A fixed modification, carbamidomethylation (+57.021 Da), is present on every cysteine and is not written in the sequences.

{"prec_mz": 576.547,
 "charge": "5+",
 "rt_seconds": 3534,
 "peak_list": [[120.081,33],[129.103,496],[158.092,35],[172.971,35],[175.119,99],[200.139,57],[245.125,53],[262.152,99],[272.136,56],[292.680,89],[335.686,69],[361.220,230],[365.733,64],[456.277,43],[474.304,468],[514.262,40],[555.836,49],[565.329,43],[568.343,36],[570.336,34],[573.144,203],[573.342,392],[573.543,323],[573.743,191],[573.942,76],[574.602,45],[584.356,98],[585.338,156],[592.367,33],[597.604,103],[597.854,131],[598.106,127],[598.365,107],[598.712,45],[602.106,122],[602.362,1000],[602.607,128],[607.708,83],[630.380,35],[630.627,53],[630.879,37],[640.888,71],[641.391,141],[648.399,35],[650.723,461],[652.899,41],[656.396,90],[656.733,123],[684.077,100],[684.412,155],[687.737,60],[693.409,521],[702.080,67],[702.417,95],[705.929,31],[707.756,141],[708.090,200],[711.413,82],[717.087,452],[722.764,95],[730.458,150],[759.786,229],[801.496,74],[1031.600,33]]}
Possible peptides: {"RDLERILLTLGIRLSAEQAKQLVSR": 0.99}
Mods: none; Elemental formula: C125H224N40O37; Bond coverage: 14 of 24; Species: Homo sapiens
Fragment matches:
- y1, 175.12
- y2, 262.15
- y3, 361.22
- y4, 474.30
- y5, 602.36
- y6, 730.46
- y6(2+), 365.73
- y7, 801.50
- b2, 272.14
- b4, 514.26
- b5(2+), 335.69
- b9(2+), 555.84
- b11(2+), 640.89
- b16(3+), 607.71
- b17(3+), 650.72
- b18(3+), 693.41
- b19(3+), 717.09
- b20(3+), 759.79
- y1-17, 158.09
- y2-17, 245.13
- y5-18, 584.36
- y5-17, 585.34
- y5-18(2+), 292.68
- y8-18(2+), 456.28
- precursor-17(5+), 573.14
- internal-AK, 200.14
- precursor-17(5+)+i, 573.34
- precursor-17(5+)+2i, 573.54
- precursor-17(5+)+3i, 573.74

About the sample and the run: The sample was sourced from Homo sapiens. Digestion protease: trypsin. Tandem mass spectra were obtained by HCD.